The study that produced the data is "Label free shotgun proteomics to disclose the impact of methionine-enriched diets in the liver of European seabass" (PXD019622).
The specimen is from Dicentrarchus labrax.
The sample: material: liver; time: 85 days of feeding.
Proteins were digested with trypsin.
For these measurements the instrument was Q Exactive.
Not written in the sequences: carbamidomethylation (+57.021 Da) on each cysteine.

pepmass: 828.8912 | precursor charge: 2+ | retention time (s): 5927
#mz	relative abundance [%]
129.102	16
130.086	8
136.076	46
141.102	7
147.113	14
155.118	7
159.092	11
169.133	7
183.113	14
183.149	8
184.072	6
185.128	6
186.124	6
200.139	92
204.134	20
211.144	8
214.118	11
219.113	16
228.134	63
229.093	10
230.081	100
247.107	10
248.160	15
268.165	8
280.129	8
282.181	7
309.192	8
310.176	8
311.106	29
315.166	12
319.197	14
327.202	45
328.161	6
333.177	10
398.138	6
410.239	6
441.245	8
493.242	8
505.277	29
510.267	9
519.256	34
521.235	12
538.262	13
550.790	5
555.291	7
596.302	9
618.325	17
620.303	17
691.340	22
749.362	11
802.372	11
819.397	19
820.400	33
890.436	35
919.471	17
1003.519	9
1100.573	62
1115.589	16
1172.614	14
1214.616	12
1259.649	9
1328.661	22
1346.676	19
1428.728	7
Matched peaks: y1 +K at 147.11 | y2 +G at 204.13 | y3 +E at 333.18 | y4 +W at 519.26 | y5 +V at 618.33 | y6 +M at 749.36 | y7 +A at 820.40 | y8 +V at 919.47 | y10 +PV at 1115.59 | y11 +G at 1172.61 | y12 +S at 1259.65 | y13 +S at 1346.68 | b2 +YM(ox) at 311.11 | b3 +S at 398.14 | y1-H2O at 129.10 | y1-NH3 at 130.09 | y2-H2O at 186.12 | y3-H2O at 315.17 | y13-H2O at 1328.66 | b2-CH4SO at 247.11 | Y immonium at 136.08 | W immonium at 159.09
Assignment: YM(ox)SSGPVVAMVWEGK [very high]
Precursor error: -0.5 ppm; Intensity explained: 33%; Cleavages seen: 12 of 14; Protein match: Nucleoside diphosphate kinase (LOC127372923, A0A8C4GH80); Location: 68-82; Residues the ladder does not order: Y1-M2, P6-V7
Probably mixed in: NLVNNPLAQADWATK, charge 2, m/z 827.93; its peaks: b2 at 228.13 | y2 at 248.16 | y3 at 319.20 | b3 at 327.20 | b4 at 441.25 | y4 at 505.28 | b5 at 555.29 | y5 at 620.30 | y6 at 691.34 | y7 at 819.40 | y8 at 890.44 | y9 at 1003.52 | y10 at 1100.57 | y11 at 1214.62